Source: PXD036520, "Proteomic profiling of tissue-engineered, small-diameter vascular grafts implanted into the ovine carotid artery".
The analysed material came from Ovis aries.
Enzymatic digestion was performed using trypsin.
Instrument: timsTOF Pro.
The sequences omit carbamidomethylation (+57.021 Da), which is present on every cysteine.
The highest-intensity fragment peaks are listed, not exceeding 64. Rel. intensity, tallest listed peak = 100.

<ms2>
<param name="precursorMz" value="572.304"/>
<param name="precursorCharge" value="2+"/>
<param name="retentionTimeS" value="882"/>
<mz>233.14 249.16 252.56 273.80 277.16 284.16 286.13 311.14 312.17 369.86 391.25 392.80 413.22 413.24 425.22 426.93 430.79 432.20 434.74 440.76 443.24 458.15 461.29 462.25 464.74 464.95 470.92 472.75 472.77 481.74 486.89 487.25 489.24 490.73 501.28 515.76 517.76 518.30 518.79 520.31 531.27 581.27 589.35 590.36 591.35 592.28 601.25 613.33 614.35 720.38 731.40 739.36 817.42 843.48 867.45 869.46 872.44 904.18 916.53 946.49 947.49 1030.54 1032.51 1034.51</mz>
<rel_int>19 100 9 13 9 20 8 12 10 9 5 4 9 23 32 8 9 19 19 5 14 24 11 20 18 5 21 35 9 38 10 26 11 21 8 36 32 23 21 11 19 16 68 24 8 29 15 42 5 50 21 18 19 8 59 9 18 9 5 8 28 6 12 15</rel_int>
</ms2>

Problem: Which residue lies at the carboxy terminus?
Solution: Lysine, i.e. K.

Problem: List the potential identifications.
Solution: IYFMAGASRK (prob. 99%)

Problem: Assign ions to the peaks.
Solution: 249.16 -> a(2)+, 277.16 -> b(2)+, 425.22 -> y(8)-H2O++, 461.29 -> y(4)+, 501.28 -> y(5)-NH3+, 515.76 -> y(9)++, 518.30 -> y(5)+, 589.35 -> y(6)+, 720.38 -> y(7)+, 867.45 -> y(8)+

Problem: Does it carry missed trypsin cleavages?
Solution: 1 altogether: after R9.